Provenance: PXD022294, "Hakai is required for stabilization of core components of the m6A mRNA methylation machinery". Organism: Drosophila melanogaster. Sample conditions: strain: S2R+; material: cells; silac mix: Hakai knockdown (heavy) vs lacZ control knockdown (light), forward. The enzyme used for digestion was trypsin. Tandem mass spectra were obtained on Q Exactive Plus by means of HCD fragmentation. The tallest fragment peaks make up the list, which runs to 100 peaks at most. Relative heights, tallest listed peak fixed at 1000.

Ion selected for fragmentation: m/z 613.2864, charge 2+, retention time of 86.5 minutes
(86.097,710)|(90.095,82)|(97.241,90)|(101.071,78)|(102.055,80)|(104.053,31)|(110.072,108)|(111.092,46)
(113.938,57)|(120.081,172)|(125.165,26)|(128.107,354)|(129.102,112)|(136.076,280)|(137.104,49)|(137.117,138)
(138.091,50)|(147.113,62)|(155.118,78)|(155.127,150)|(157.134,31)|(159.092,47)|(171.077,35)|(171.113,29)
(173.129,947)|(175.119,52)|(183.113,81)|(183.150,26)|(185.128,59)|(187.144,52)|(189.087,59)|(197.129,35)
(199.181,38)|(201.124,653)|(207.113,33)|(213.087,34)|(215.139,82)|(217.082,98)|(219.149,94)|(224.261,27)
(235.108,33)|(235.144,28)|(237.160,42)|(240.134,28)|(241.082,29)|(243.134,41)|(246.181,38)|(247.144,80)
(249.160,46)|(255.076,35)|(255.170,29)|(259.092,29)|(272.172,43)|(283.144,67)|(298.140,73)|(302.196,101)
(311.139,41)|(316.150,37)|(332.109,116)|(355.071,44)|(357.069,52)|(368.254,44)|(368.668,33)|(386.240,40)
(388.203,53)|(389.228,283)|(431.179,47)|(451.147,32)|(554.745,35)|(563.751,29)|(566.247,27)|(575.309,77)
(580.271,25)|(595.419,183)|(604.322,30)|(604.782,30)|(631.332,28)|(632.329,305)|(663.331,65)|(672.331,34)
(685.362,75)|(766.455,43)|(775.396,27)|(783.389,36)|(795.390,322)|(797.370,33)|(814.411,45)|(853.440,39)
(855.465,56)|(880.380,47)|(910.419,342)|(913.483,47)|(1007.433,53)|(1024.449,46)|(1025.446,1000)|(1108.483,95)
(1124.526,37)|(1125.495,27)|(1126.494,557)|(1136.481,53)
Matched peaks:
imm F: 120.081
imm Y: 136.076
y1-H2O: 137.117
y1: 155.127
imm W: 159.092
a2: 173.129
b2-H2O: 183.113
int TD-CO: 189.087
b2: 201.124
int SF-CO: 207.113
int TD: 217.082
int SF: 235.108
b3-H2O: 298.140
y2: 302.196
b3: 316.150
int TDD: 332.109
y3: 389.228
b4: 431.179
int DDYG: 451.147
y9-H2O(2+): 554.745
y9(2+): 563.751
y4: 575.309
y5: 632.329
y6: 795.390
y7: 910.419
y8-H2O: 1007.433
y8: 1025.446
y9-H2O: 1108.483
y9: 1126.494
Proposed peptides: {"VTDDYGWSFK[+8.0142]": "99%"}
PTMs: a heavy SILAC label on K10; Chemical formula: C51[13C]6H76N10[15N]2O18; Calculated monoisotopic mass: 1224.5543 Da; Mass error: +3.3 ppm; Matched intensity: 58%; Cleavages seen: 9 of 9; From protein: serine C-palmitoyltransferase (lace, Q9U912); Location: 198-207; Neutral mass: 1224.558 Da; Residues whose order the peaks leave open: none